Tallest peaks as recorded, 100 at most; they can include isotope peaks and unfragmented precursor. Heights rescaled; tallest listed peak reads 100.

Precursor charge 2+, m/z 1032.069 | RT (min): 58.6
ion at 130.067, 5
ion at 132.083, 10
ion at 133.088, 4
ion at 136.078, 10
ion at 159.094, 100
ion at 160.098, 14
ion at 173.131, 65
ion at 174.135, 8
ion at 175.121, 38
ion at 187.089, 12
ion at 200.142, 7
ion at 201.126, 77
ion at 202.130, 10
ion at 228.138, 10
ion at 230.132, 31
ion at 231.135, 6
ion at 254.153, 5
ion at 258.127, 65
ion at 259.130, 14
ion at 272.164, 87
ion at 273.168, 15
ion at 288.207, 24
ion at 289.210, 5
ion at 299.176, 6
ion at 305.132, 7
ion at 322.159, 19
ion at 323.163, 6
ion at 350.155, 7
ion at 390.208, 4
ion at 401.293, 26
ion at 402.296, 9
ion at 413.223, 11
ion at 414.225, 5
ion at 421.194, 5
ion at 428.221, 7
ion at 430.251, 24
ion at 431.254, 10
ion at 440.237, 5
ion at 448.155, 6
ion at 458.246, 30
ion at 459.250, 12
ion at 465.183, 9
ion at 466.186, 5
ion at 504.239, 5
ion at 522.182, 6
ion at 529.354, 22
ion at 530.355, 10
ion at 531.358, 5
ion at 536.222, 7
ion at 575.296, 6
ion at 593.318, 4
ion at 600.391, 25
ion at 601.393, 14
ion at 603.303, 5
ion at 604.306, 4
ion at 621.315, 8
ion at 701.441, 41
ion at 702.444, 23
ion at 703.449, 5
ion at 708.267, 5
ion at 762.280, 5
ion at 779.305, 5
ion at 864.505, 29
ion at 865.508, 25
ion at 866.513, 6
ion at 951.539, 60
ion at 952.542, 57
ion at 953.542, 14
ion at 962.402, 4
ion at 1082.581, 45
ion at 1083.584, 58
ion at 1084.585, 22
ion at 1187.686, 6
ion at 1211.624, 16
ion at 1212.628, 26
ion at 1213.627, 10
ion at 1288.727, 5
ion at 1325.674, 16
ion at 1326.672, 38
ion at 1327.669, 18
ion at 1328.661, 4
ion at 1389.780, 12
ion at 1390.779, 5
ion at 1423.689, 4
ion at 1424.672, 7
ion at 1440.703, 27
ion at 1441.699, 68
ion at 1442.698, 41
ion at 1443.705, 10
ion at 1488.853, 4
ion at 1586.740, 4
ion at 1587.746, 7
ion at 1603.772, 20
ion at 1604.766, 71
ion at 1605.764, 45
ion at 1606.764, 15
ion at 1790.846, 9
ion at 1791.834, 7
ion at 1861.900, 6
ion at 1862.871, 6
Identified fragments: 1187.686 y12, 1288.727 y13, 1389.780 y14, 1488.853 y15, 228.138 b2, 299.176 b3, 428.221 b4, 575.296 b5, 200.142 a2, 1390.779 y14 iso1
Candidates, best first:
1) NIAEFVTTSNVEGGIITGLK, 90%
Theoretical neutral mass: 2062.0946 Da
Bonds covered: 7 of 19
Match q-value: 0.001
From protein: Haloacid dehalogenase (CKN69_00775, A0A7Z8D198)
Protein positions: 232-251
Precursor neutral mass: 2062.123 Da
Order not fixed by the main ion series: N1-I2, S9-K20
Another precursor seems to contribute: TVAWYDNEMSYTAQLIR (2+, m/z 1031.00): 175.121 y1, 201.126 b2, 272.164 b3, 288.207 y2, 401.293 y3, 458.246 b4, 529.354 y4, 600.391 y5, 621.315 b5, 701.441 y6, 864.505 y7, 951.539 y8, 1082.581 y9, 1211.624 y10, 1325.674 y11, 1440.703 y12, 1603.772 y13

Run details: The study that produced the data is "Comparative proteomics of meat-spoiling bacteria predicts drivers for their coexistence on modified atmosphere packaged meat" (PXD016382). The sample: material: bacterial cells; medium: meat simulation medium; time: exponential growth phase. The sample was digested using trypsin. Data were collected with HCD fragmentation on Q Exactive HF-X.